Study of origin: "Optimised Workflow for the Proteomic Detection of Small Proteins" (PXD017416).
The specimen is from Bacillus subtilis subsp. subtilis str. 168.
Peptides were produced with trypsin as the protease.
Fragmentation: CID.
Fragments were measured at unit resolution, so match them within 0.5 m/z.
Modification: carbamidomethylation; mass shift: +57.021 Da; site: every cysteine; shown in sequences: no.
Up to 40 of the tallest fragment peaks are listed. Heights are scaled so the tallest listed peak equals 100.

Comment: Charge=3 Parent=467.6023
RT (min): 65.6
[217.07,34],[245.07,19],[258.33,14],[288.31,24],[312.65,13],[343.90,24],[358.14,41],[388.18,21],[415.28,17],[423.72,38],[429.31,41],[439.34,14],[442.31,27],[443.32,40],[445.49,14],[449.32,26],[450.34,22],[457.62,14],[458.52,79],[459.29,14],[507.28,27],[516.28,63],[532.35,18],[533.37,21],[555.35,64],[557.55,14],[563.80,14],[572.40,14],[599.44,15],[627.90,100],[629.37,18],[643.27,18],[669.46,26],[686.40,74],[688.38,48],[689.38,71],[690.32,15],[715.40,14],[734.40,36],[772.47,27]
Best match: KAELLCGIQLQK
Est. probability: 0.99
Modified residues: only the fixed ones; Elemental formula: C61H109N17O18S; Share of listed intensity explained: 48%; Backbone bonds with an ion: 8 of 11; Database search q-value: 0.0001; Protein match: UPF0637 protein YktB (yktB, Q45498); Taxon: Bacillus subtilis; Measured neutral mass: 1399.785 Da
Fragment assignments: 343.90 y6^2+, 358.14 b6^2+, 388.18 y3, 423.72 y7^2+, 442.31 b4, 443.32 b8^2+, 507.28 b9^2+, 516.28 y4, 555.35 b5, 563.80 b10^2+, 627.90 b11^2+, 629.37 y5, 686.40 y6, 715.40 b6, 772.47 b7